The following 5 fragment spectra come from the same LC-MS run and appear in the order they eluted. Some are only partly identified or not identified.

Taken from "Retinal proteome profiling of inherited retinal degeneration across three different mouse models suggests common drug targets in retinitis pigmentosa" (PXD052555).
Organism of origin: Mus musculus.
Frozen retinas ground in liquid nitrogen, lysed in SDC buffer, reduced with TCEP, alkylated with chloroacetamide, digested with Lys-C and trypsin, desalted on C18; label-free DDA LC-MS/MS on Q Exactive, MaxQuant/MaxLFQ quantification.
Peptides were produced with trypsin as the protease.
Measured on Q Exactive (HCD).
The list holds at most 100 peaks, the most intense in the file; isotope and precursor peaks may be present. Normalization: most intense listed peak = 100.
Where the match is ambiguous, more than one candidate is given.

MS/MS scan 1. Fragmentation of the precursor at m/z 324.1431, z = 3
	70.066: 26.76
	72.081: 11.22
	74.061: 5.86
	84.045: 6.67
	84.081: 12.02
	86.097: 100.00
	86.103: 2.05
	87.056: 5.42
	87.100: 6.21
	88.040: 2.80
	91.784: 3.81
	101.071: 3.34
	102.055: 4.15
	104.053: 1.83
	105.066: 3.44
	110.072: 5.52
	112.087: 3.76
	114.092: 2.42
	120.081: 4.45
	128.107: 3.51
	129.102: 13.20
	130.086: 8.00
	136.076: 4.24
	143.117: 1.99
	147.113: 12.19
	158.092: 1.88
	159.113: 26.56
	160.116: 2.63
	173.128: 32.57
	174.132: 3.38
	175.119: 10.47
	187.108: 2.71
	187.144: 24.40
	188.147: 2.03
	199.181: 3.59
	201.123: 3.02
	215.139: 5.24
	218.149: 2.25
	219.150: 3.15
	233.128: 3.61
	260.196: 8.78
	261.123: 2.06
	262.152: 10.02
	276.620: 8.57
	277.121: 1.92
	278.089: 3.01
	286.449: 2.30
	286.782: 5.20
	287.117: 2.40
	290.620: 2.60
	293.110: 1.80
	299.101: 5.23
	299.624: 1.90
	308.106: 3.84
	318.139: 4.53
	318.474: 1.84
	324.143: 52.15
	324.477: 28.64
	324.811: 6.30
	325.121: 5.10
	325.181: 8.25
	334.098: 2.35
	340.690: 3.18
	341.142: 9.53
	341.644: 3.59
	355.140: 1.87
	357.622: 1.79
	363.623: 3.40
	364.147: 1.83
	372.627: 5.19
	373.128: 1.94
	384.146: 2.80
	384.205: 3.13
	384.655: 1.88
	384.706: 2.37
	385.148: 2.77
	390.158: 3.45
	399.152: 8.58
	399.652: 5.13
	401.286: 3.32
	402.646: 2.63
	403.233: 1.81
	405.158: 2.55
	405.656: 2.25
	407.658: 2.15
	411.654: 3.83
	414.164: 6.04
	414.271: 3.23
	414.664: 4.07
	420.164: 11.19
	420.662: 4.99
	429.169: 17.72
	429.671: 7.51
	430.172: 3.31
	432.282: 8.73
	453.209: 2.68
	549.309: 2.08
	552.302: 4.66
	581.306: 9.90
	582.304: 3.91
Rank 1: LLEGEESR, carrying a calcium ion in place of two protons (+37.947 Da) at an undetermined site (0.60); anything else (0.40)
Matched peaks:
84.045,Imm-E-H2O
86.097,Imm-L/I
87.100,Imm-L/I M+1
102.055,Imm-E
112.087,Imm-R-NH3
158.092,y1-NH3
175.119,y1
199.181,a2
262.152,y2
286.449,y7^3
299.101,y5-H2O^2
308.106,y5^2
318.139,precursor-H2O^3
318.474,precursor-H2O^3 M+1
324.143,precursor^3
324.477,precursor^3 M+1
324.811,precursor^3 M+2
363.623,y6-H2O^2
372.627,y6^2
373.128,y6^2 M+1
420.164,y7-H2O^2
420.662,y7-H2O^2 M+1
429.169,y7^2
429.671,y7^2 M+1
430.172,y7^2 M+2

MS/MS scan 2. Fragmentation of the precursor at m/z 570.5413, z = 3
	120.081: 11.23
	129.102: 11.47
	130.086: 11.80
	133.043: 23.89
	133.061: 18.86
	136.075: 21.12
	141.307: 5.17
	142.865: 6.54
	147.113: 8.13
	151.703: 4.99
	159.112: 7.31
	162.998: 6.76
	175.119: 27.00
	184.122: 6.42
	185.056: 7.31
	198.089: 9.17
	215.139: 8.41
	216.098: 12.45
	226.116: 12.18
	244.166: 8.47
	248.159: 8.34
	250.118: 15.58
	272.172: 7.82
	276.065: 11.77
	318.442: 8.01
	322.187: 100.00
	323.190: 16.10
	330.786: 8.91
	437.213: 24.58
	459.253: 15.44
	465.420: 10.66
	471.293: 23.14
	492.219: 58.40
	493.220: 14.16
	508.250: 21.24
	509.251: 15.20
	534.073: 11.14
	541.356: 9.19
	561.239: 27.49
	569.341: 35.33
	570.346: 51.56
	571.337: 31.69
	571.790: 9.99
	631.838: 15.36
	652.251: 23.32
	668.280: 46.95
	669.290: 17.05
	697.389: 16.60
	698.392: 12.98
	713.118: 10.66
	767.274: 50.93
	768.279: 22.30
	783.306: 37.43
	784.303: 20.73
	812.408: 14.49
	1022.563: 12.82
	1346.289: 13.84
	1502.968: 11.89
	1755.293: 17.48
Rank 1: (+57.02)-RYDC(+57.02)DC(+57.02)DC(+57.02)ADFR (0.70); anything else (0.30)
Matched peaks:
120.081,Imm-F
133.043,Imm-C(cam)
136.075,Imm-Y
175.119,y1
276.065,DC(+57.02) internal
322.187,y2
323.190,y2 M+1
437.213,y3
492.219,b3
493.220,b3 M+1
508.250,y4
509.251,y4 M+1
652.251,b4
668.280,y5
767.274,b5
768.279,b5 M+1
783.306,y6
784.303,y6 M+1

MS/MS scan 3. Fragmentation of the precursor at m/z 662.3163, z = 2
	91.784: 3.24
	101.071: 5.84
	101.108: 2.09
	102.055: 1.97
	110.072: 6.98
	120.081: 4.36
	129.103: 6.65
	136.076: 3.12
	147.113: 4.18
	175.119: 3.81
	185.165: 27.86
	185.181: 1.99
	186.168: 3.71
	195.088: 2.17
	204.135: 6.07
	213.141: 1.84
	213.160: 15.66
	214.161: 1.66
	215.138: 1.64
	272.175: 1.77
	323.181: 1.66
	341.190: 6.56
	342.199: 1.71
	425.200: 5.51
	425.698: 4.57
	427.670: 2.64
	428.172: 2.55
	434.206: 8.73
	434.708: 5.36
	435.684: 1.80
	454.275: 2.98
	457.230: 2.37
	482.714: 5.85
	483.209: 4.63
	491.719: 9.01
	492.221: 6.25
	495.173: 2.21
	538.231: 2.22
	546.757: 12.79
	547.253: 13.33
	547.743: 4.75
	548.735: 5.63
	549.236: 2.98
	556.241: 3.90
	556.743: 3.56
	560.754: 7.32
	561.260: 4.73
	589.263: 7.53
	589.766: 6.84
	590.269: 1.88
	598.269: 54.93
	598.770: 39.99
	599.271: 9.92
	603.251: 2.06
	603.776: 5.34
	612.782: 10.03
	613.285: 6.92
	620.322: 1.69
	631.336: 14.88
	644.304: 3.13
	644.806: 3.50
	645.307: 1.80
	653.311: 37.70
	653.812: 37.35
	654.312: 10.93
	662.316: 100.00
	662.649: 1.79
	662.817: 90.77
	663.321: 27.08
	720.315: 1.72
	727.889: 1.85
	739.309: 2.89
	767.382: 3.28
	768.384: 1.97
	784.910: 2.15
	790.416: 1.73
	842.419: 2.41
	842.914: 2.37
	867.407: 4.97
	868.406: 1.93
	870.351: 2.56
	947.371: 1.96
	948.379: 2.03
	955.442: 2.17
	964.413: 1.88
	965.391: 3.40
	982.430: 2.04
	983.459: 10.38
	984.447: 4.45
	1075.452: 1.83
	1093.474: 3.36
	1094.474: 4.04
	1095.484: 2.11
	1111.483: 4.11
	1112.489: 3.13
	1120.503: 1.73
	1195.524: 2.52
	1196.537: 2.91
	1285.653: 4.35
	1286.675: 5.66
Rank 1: VLEDFVEIHGK + a calcium ion in place of two protons (+37.947 Da) (site open) (0.90)
From protein: Alpha-crystallin A chain (Cryaa, P24622)
Matched peaks:
101.108,Imm-K
102.055,Imm-E
110.072,Imm-H
120.081,Imm-F
129.103,y1-H2O
147.113,y1
185.165,a2
186.168,a2 M+1
195.088,HG internal
204.135,y2
213.160,b2
214.161,b2 M+1
323.181,y3-H2O
341.190,y3
342.199,b3
425.200,y7-H2O^2
425.698,y7-H2O^2 M+1
434.206,y7^2
434.708,y7^2 M+1
454.275,y4
457.230,b4
482.714,y8-H2O^2
483.209,y8-NH3^2
491.719,y8^2
492.221,y8^2 M+1
556.241,y9^2
556.743,y9^2 M+1
560.754,b9^2
561.260,b9^2 M+1
589.263,b10^2
589.766,b10^2 M+1
590.269,b10^2 M+2
603.251,y5-H2O
603.776,y10-H2O^2
612.782,y10^2
613.285,y10^2 M+1
653.311,precursor-H2O^2
653.812,precursor-H2O^2 M+1
654.312,precursor-H2O^2 M+2
662.316,precursor^2
662.817,precursor^2 M+1
663.321,precursor^2 M+2
867.407,y7
868.406,y7 M+1
870.351,b7
964.413,y8-H2O
982.430,y8
1093.474,y9-H2O
1094.474,y9-H2O M+1
1095.484,y9-H2O M+2
1111.483,y9
1112.489,y9 M+1
1120.503,b9

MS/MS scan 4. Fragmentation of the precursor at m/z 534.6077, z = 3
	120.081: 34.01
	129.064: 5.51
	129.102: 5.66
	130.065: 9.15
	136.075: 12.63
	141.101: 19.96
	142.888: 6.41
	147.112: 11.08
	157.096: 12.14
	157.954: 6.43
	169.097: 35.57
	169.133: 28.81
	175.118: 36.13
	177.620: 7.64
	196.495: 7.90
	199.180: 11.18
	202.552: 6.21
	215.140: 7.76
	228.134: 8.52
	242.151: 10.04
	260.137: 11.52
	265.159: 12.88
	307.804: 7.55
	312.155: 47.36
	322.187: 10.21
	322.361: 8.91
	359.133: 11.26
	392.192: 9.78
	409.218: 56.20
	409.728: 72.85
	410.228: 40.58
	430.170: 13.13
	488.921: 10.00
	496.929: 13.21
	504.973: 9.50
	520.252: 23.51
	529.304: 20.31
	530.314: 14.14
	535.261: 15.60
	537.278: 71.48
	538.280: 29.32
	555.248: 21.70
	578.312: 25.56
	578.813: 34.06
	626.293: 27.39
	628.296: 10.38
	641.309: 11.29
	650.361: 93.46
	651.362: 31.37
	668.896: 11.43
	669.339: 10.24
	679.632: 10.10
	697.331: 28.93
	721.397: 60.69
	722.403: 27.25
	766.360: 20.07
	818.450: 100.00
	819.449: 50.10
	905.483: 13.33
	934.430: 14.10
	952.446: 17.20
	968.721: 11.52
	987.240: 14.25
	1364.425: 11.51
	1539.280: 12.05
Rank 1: PVDWGAASPAIQSFR (0.99)
Monoisotopic mass: 1600.7998 Da
From protein: Gamma-crystallin S (Crygs, O35486)
Matched peaks:
120.081,Imm-F
129.064,GA internal
141.101,PA-CO internal
169.097,PA internal
169.133,a2
175.118,y1
242.151,IQ internal
260.137,y4-H2O^2
312.155,b3
322.187,y2
359.133,DWG internal
392.192,y3-NH3
409.218,y3
409.728,y7^2
410.228,y7^2 M+1
430.170,DWGA internal
520.252,y4-NH3
537.278,y4
538.280,y4 M+1
626.293,b6
650.361,y5
651.362,y5 M+1
669.339,a7
697.331,b7
721.397,y6
722.403,y6 M+1
818.450,y7
819.449,y7 M+1
905.483,y8
952.446,b10

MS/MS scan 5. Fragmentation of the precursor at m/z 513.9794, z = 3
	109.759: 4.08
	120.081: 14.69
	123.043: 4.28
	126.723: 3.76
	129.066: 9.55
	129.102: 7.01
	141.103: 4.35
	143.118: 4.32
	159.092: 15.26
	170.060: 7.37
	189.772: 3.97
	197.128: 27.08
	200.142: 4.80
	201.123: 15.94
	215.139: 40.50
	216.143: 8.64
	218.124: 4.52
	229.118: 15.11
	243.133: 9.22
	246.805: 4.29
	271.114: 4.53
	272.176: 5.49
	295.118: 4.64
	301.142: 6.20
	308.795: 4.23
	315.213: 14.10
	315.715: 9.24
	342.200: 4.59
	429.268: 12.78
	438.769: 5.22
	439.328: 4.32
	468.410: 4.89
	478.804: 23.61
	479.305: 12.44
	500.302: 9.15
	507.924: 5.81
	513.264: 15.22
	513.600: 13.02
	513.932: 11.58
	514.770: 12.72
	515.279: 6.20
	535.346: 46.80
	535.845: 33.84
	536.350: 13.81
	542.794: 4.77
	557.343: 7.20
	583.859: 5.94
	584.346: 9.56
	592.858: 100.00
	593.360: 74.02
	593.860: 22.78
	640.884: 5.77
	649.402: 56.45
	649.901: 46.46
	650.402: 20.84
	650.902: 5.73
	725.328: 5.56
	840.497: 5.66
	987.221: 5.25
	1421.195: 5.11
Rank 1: none found